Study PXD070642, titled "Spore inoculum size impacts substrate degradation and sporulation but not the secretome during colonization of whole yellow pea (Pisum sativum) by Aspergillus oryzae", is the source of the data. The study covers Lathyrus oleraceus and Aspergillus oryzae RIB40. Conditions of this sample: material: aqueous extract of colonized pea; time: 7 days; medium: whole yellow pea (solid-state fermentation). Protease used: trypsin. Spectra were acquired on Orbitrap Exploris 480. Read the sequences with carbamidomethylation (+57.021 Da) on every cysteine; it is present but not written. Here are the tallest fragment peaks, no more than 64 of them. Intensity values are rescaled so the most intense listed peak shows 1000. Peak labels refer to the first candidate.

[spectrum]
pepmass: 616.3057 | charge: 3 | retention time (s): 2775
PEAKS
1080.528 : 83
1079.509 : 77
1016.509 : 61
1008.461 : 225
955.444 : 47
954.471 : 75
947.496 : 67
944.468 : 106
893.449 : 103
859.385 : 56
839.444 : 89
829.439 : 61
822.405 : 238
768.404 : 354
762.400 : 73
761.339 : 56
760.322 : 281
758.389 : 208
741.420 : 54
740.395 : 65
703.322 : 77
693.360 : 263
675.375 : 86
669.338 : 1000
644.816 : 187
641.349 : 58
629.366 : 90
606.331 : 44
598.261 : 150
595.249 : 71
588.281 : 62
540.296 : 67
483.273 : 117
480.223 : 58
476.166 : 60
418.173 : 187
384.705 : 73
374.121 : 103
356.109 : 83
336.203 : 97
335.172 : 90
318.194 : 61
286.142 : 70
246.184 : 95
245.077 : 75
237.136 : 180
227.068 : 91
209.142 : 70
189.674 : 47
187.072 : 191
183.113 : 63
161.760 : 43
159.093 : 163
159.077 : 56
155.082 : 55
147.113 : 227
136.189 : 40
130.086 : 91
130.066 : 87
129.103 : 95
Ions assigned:
147.11  y1
246.18  y2
606.33  y5
693.36  y6
822.41  y7
893.45  y8
1008.46  y9
1079.51  y10
237.14  b2
336.20  b3
483.27  b4
540.30  b5
669.34  b6
335.17  b6++
768.40  b7
384.71  b7++
839.44  b8
954.47  b9
129.10  y1-H2O
130.09  y1-NH3
629.37  y6-CH4SO
829.44  y8-CH4SO
944.47  y9-CH4SO
318.19  b3-H2O
209.14  a2
159.08  internal GE-CO
187.07  internal GE
286.14  internal GEV
Top hit: HVVFGEVADAESM[Oxidation]NVVK (confidence 99%)
Modified residues: oxidation on M13; Share of listed intensity explained: 60%; Bonds covered: 13 of 16; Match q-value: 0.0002; Protein match: Peptidyl-prolyl cis-trans isomerase (AO090120000215, Q2U6J1); Residues: 131-147; Measured neutral mass: 1845.895 Da; Residues whose order the peaks leave open: H1-V2, M13-V15